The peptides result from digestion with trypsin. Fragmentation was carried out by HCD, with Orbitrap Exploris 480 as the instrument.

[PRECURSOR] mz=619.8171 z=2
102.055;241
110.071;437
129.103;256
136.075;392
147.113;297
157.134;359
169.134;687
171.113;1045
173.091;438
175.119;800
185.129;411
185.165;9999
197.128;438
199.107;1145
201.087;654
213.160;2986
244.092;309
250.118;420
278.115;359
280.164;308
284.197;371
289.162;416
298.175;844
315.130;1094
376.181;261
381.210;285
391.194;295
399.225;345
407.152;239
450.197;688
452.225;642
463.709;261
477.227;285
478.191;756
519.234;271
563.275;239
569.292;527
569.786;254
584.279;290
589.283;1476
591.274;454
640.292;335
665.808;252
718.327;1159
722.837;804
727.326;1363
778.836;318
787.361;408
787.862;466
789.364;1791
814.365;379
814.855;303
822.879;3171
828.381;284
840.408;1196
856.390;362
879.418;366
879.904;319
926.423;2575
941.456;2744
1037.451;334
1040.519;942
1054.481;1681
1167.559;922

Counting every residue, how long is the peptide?
Length: 11 residues.

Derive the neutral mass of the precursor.
1237.620 Da, the result of (m/z minus 1.00728) times 2.

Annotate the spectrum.
y1-H2O at 129.103, immonium Y at 136.075, y1 at 147.113, a2 at 171.113, b2 at 199.107, b3-H2O at 280.164, b3 at 298.175, y3 at 376.181, b4-H2O at 381.210, b4 at 399.225, y4 at 477.227, y10++ at 569.292, y5 at 640.292, y6 at 727.326, y7 at 840.408, y8 at 941.456, y9 at 1040.519

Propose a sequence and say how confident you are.
TPVTLSYTNDK (prob. 0.99)
Likely co-fragmented peptide: VIAENYLQHAEHYNR/3 at m/z 619.64, with y1 at 175.119, b2 at 213.160, b3 at 284.197, y2 at 289.162, y3 at 452.225, y4 at 589.283, y5 at 718.327, y6 at 789.364, y7 at 926.423, y8 at 1054.481, y9 at 1167.559